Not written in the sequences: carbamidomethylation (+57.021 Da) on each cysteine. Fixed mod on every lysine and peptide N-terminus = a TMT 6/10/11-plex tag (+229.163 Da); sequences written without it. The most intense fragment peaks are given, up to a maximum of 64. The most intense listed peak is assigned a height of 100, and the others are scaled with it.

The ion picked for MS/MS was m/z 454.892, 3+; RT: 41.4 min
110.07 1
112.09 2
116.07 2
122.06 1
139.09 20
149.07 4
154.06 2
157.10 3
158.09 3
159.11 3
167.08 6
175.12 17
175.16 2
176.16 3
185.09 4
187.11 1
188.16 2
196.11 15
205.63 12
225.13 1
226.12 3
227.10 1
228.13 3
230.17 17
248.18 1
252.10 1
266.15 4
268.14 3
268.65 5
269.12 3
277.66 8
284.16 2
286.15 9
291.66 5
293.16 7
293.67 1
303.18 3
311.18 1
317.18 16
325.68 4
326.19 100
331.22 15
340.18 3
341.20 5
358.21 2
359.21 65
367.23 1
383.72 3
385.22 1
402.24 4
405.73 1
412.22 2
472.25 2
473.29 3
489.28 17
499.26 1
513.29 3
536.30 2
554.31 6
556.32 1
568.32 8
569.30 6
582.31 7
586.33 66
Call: EPGS(+79.97)PPSVQR
Probability correct: 0.99
Formula: C52[13C]4H93N15[15N]O21P; Matched intensity: 52%; Backbone bonds with an ion: 7 of 9; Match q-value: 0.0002; From protein: Coiled-coil domain-containing protein 86 (CCDC86, Q9H6F5); Precursor neutral mass: 1361.654 Da
Fragment ions:
Imm-R-NH3: 112.09
internal PS-CO: 157.10
y1-NH3: 158.09
internal SV-CO: 159.11
internal PS-H2O: 167.08
y1: 175.12
internal PS: 185.09
internal SV: 187.11
internal VQ: 228.13
whole tag: 230.17
internal PSV-H2O: 266.15
internal PSV: 284.16
y2-NH3: 286.15
y5++: 293.67
y2: 303.18
a1: 331.22
b1: 359.21
y3-NH3: 385.22
y3: 402.24
internal PSVQ: 412.22
y4-NH3: 472.25
y4: 489.28
b3: 513.29
y5-H2O: 568.32
y5-NH3: 569.30
b4-H3PO4: 582.31
y5: 586.33

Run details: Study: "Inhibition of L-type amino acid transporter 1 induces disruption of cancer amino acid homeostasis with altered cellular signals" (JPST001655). The sample was sourced from Homo sapiens. The sample: material: biliary tract cancer cells; strain: KKU-100; time: 30 min; extract: Fe(III)-IMAC phosphopeptide enrichment. The proteins had been digested by trypsin. Which instrument? Q Exactive.